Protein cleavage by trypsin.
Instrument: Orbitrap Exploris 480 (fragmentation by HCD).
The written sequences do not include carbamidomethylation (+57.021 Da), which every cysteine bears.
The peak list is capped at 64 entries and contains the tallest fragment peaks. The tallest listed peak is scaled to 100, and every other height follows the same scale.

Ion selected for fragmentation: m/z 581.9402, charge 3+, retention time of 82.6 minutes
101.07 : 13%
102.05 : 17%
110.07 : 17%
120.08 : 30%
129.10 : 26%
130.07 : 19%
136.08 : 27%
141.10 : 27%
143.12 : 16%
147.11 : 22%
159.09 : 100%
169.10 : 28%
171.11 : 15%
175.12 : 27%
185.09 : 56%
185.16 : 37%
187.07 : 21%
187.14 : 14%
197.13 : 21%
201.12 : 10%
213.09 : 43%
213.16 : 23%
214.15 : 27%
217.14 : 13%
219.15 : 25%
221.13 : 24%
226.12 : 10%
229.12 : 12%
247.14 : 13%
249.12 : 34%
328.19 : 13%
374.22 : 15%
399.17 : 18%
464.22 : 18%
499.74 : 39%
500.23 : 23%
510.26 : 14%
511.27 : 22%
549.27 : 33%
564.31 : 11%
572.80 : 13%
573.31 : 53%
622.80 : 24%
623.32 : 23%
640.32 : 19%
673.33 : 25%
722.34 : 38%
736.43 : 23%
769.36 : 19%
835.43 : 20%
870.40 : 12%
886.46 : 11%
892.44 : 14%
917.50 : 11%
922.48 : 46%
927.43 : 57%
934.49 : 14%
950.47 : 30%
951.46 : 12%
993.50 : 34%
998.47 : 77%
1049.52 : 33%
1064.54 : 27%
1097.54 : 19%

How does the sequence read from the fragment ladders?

Taking the precursor at m/z 581.9402 with its charge of 3+, we get a neutral mass of 1742.799 Da.

The y series goes from the C-terminus, and its starting value is water plus a proton (19.018):
y1 175.12: +156.10 = R
y3 374.22: +199.10 = possibly A + Q (order not shown)
y4 511.27: +137.05 = H
y5 640.32: +129.05 = E
y6 769.36: +129.04 = E
y7 870.40: +101.04 = T
y8 927.43: +57.03 = G
y9 998.47: +71.04 = A
y10 1097.54: +99.07 = V
From the final y ion to the full peptide (MH+): 646.27 = a stretch that the mass alone does not identify

Reading the b ions from the N-terminus, with a proton (1.007) as the start:
b2 213.09: +212.08 = possibly D + P (order not shown)
b3 399.17: +186.08 = W

Given the precursor mass, the b ion at 399.17 and the y ion at 1097.54 break bonds that are 248.10 apart: possibly F + T (order not shown)

So far the sequence reads (212.08 Da)W(248.10 Da)VAGTEEH(199.10 Da)R, with masses in place of the unread parts.

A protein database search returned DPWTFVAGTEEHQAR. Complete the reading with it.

DP weighs 212.080, for the gap of 212.08.
TF weighs 248.116, for the gap of 248.10.
QA weighs 199.096, for the gap of 199.10.
Calculated mass 1742.801 Da; observed 1742.799 Da.

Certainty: very strong, 99%
Ion assignments: imm W 159.09 | y9 998.47 | y8 927.43 | a2 185.09 | b2 213.09 | y9(2+) 499.74 | int(TF) 249.12 | y10(2+) 549.27 | imm F 120.08 | y1 175.12 | y12(2+) 673.33 | int(FV-CO) 219.15 | int(TF-CO) 221.13 | y11(2+) 622.80 | y4 511.27 | y10 1097.54 | y6 769.36 | y5 640.32 | b3 399.17 | y8(2+) 464.22 | imm H 110.07 | imm E 102.05 | int(VA-CO) 143.12 | int(VA) 171.11 | y3 374.22 | imm Q 101.07 | int(FV) 247.14 | y7 870.40